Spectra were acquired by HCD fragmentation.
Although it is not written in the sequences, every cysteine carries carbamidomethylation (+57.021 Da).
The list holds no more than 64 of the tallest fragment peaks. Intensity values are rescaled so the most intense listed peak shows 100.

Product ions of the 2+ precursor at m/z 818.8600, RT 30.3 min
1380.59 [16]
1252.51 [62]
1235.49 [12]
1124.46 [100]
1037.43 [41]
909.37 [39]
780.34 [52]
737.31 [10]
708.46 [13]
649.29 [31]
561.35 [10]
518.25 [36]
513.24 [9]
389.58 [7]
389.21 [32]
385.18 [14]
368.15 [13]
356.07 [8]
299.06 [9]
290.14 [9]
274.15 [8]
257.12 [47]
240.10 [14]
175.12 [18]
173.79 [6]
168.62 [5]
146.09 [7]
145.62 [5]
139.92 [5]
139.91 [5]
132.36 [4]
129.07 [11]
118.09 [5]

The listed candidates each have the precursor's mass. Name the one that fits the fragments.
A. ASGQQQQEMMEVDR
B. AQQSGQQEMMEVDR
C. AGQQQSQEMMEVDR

AGQQQSQEMMEVDR, listed as C.

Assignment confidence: 0.90
Assignments:
1124.46  y9
1252.51  y10
780.34  y6
257.12  b3
1037.43  y8
909.37  y7
518.25  y4
389.21  y3
649.29  y5
175.12  y1
1380.59  y11
385.18  b4
240.10  b3-17
368.15  b4-17
1235.49  y10-17
129.07  b2
513.24  b5
290.14  y2